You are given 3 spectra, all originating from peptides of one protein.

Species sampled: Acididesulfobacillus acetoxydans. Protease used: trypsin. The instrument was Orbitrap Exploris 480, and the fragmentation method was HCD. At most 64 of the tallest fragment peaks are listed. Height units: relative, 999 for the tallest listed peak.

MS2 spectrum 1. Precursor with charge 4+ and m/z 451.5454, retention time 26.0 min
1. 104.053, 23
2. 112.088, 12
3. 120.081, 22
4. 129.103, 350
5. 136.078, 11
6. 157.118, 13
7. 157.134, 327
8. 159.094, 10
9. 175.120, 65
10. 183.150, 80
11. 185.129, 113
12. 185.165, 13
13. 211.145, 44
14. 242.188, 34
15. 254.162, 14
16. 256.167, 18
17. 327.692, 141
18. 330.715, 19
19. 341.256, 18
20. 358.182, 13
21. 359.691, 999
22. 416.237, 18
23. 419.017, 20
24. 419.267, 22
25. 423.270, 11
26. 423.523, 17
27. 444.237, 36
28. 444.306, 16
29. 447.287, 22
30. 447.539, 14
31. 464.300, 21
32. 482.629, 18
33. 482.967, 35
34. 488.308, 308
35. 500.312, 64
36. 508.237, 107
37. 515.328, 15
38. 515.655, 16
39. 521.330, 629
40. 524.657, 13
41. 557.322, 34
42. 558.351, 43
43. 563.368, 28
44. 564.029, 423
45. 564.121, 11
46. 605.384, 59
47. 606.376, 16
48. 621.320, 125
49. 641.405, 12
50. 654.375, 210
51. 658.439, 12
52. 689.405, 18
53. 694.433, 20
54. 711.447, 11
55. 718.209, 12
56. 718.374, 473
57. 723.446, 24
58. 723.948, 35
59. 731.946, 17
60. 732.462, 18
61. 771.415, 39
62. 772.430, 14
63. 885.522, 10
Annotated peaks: 175.120 (y_1 +R); 444.306 (y_3 +LR); 658.439 (y_5 +TI); 500.312 (y_8++ +PPF); 605.384 (y_10++ +PL); 488.308 (y_12+++ +PR); 521.330 (y_13+++ +V); 564.029 (y_14+++ +K); 423.270 (y_14++++); 242.188 (b_2 +LK); 341.256 (b_3 +V); 723.446 (y_12-NH3++); 211.145 (b_4-NH3++); 447.287 (p-NH3++++); 464.300 (int. PRPL); 112.088 (R-NH3 immonium); 120.081 (F immonium); 423.523 (y_14++++ isotope); 447.539 (p-NH3++++ isotope); 723.948 (y_12-NH3++ isotope)
Top candidate: LKVPRPLPPFTILRR (firm)

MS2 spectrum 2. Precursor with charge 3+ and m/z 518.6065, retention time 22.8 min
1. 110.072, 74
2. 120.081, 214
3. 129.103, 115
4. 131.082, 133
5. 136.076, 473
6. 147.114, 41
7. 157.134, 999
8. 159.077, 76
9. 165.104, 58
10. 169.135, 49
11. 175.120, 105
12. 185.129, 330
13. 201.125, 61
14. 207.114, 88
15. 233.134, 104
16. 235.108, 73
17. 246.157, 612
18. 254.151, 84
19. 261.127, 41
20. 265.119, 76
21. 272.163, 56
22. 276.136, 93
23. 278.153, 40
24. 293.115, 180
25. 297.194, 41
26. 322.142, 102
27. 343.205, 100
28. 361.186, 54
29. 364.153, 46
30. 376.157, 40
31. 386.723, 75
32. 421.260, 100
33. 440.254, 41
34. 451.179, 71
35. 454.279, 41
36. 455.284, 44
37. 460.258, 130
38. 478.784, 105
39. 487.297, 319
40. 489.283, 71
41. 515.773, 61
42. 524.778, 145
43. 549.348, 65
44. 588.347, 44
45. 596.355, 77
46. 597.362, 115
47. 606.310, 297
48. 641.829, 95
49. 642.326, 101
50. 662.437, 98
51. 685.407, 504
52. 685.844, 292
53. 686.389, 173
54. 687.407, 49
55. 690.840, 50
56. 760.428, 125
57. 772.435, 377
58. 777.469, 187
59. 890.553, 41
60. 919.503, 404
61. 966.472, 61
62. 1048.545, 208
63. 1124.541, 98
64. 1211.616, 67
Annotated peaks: 175.120 (y_1 +R); 246.157 (y_2 +A); 361.186 (y_3 +D); 489.283 (y_4 +K); 588.347 (y_5 +V); 685.407 (y_6 +P); 343.205 (y_6++); 772.435 (y_7 +S); 386.723 (y_7++); 919.503 (y_8 +F); 460.258 (y_8++); 1048.545 (y_9 +E); 524.778 (y_9++); 1211.616 (y_10 +Y); 606.310 (y_10++); 641.829 (y_11++ +A); 185.129 (b_2 +AL); 272.163 (b_3 +S); 966.472 (b_9); 515.773 (y_9-H2O++); 254.151 (b_3-H2O); 157.134 (a_2); 131.082 (int. SA-CO); 159.077 (int. SA); 201.125 (int. LS); 207.114 (int. AY-CO); 235.108 (int. AY); 265.119 (int. YE-CO); 293.115 (int. YE); 322.142 (int. SAY); 364.153 (int. AYE); 440.254 (int. PVKD); 120.081 (F immonium); 136.076 (Y immonium); 642.326 (y_11++ isotope)
Top candidate: ALSAYEFSPVKDAR (firm)
Apparently also in the isolation window: M[Oxidation]LDLKFVR [z=2] - 261.127 (b_2); 376.157 (b_3); 421.260 (y_3); 662.437 (y_5); 777.469 (y_6); 890.553 (y_7)

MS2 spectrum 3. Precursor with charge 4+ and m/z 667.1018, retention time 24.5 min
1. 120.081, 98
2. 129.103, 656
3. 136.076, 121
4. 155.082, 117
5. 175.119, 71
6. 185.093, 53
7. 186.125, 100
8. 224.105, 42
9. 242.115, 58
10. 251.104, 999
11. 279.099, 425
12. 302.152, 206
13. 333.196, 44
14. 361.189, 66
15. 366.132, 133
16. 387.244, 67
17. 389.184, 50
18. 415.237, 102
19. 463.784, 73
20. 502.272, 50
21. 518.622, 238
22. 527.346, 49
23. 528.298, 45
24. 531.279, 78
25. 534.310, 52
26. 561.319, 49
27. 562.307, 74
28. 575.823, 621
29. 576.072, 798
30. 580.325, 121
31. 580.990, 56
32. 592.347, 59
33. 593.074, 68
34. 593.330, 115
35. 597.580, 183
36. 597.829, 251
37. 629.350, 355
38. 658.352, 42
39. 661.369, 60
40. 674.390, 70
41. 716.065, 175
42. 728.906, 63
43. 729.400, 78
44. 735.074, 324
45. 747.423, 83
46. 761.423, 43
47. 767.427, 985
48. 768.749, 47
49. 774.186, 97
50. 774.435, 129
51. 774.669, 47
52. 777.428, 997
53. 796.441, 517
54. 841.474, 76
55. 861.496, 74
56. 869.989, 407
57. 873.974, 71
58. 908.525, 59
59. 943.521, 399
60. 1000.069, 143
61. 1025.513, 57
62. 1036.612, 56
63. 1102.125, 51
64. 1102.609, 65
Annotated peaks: 175.119 (y_1 +R); 527.346 (y_4 +PVR); 463.784 (y_9++); 528.298 (y_10++ +E); 592.347 (y_11++ +K); 728.906 (y_14++ +GSE); 777.428 (y_15++ +P); 518.622 (y_15+++); 841.474 (y_16++ +K); 561.319 (y_16+++); 869.989 (y_17++ +G); 580.325 (y_17+++); 943.521 (y_18++ +F); 629.350 (y_18+++); 1000.069 (y_19++ +L); 716.065 (y_20+++ +F); 1102.125 (y_21++ +G); 735.074 (y_21+++); 767.427 (y_22+++ +P); 575.823 (y_22++++); 796.441 (y_23+++ +S); 597.580 (y_23++++); 279.099 (b_2 +DY); 366.132 (b_3 +S); 251.104 (a_2); 155.082 (int. PG); 185.093 (int. SP); 186.125 (int. GK); 224.105 (int. SPG-H2O); 242.115 (int. SPG); 302.152 (int. PGF); 333.196 (int. FGK); 389.184 (int. SPGF); 415.237 (int. PGFL); 562.307 (int. PGFLF); 120.081 (F immonium); 136.076 (Y immonium); 576.072 (y_22++++ isotope); 597.829 (y_23++++ isotope)
Top candidate: DYSPGFLFGKPGSEKEGAGTLPVRR (firm)

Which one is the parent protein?
Collagenase-like protease (DEACI_1502, A0A8S0W870).

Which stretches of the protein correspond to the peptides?
DYSPGFLFGKPGSEKEGAGTLPVRR (309-333), ALSAYEFSPVKDAR (421-434), LKVPRPLPPFTILRR (495-509).

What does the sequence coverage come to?
The peptides include 54 of the 516 residues of the protein (10%).